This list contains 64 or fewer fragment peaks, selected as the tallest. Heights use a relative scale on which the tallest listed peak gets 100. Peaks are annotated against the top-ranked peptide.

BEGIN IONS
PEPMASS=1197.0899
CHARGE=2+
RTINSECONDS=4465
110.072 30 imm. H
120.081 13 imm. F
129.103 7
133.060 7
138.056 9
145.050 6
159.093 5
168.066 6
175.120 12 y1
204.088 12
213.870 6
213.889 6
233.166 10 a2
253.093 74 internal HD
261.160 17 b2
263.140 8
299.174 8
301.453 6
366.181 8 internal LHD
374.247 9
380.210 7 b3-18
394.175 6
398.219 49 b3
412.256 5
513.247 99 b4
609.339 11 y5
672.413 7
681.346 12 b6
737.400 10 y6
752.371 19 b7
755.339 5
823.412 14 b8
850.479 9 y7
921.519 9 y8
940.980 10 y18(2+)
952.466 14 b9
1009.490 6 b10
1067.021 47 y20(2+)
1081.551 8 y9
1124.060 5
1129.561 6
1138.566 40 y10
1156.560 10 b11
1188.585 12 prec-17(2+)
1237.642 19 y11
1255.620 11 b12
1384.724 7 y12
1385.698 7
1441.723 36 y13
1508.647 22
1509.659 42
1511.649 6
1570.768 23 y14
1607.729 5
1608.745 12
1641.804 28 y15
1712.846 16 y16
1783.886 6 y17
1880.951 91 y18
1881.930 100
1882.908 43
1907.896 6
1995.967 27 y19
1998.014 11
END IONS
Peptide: FLHDPAAAEGFVGC[Carbamidomethyl]ALQSTVFR (confidence 0.99)
Modifications: carbamidomethylation on C14 | Mass error: +0.8 ppm | Share of listed intensity explained: 68% | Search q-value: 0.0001 | Protein match: Methanethiol oxidase (selenbp1, Q6PHD9) | Location: 256-277 | Protein's organism: Danio rerio | Order taken from the database: F1-L2, S18-F21

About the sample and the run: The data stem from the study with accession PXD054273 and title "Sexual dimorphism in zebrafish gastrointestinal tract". Origin (species): Danio rerio. Conditions of this sample: material: gastrointestinal tract. The protease here was trypsin. Mass spectrometer: Q Exactive HF. Fragmentation method: HCD.